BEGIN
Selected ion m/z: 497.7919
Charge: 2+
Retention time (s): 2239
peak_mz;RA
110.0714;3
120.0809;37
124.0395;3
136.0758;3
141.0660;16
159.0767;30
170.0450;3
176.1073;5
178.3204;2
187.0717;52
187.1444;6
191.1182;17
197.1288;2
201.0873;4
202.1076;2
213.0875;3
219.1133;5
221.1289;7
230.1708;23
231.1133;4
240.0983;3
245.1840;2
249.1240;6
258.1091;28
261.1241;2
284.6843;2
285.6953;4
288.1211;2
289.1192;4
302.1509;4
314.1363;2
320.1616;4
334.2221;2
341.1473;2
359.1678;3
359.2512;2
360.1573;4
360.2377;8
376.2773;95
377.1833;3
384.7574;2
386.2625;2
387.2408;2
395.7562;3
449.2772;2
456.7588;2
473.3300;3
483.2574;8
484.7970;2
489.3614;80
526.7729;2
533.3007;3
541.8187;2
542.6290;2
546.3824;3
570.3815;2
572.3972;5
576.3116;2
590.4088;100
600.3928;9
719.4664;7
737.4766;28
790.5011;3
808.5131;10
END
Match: GEAFTLK(tmt)
Estimated confidence: near certain, 98%
Modified residues: a TMT 6/10/11-plex tag on K7
Formula: C43[13C]4H76N9[15N]O13
Theoretical neutral mass: 993.5698 Da
Intensity explained: 82%
Neutral mass: 993.569 Da
Residues whose order the peaks leave open: G1-E2
Peaks accounted for: 120.0809 -> imm(F) | 159.0767 -> a2+ | 187.0717 -> b2+ | 191.1182 -> int AF-CO | 201.0873 -> int EA | 219.1133 -> int AF | 221.1289 -> int FT-CO | 230.1708 -> cleaved tag | 231.1133 -> int FT-H2O | 240.0983 -> b3-H2O+ | 249.1240 -> int FT | 258.1091 -> b3+ | 302.1509 -> int AFT-H2O | 320.1616 -> int AFT | 359.2512 -> y1-NH3+ | 360.2377 -> y4-H2O++ | 376.2773 -> y1+ | 395.7562 -> y5-H2O++ | 489.3614 -> y2+ | 572.3972 -> y3-H2O+ | 590.4088 -> y3+ | 719.4664 -> y4-H2O+ | 737.4766 -> y4+ | 790.5011 -> y5-H2O+ | 808.5131 -> y5+

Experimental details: Species of origin: Homo sapiens. Enzyme: trypsin. The instrument in this experiment was Orbitrap Fusion Lumos; ions were fragmented by HCD.